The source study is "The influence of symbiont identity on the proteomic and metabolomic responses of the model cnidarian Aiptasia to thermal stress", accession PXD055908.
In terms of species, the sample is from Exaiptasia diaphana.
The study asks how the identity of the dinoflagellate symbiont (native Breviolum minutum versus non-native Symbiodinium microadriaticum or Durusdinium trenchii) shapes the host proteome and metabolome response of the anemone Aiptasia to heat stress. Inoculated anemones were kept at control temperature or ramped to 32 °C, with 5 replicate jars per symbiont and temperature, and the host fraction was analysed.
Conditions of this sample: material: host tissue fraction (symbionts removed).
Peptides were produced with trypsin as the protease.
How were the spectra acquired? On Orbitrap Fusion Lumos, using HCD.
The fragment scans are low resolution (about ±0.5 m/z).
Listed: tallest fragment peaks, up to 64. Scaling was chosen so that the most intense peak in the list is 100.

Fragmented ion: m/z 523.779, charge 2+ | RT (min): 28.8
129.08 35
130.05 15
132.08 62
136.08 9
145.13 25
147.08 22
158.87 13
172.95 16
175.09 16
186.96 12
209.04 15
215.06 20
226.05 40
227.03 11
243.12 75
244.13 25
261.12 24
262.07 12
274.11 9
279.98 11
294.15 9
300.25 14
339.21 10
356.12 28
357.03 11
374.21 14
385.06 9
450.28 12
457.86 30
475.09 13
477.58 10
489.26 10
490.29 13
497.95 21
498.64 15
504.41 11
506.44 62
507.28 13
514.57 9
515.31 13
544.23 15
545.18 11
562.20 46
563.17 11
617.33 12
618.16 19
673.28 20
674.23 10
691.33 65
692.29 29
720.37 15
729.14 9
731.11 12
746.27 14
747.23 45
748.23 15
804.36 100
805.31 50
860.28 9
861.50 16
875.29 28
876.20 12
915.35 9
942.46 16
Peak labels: 147.08 = y1; 261.12 = y2; 374.21 = y3; 562.20 = y5; 691.33 = y6; 804.36 = y7; 243.12 = b2; 356.12 = b3; 673.28 = b6; 129.08 = y1-H2O; 226.05 = b2-NH3; 339.21 = b3-NH3; 215.06 = a2; 544.23 = y5-H2O or a5; 563.17 = y5 iso1; 674.23 = b6 iso1; 692.29 = y6 iso1; 805.31 = y7 iso1
Candidates, best first: {"NQLESTLNK": "99%"}
Mods: none; Formula: C43H75N13O17; Calculated monoisotopic mass: 1045.5404 Da; Bonds covered: 6 of 8; Organism: Exaiptasia diaphana; Order taken from the database: N1-Q2, S5-T6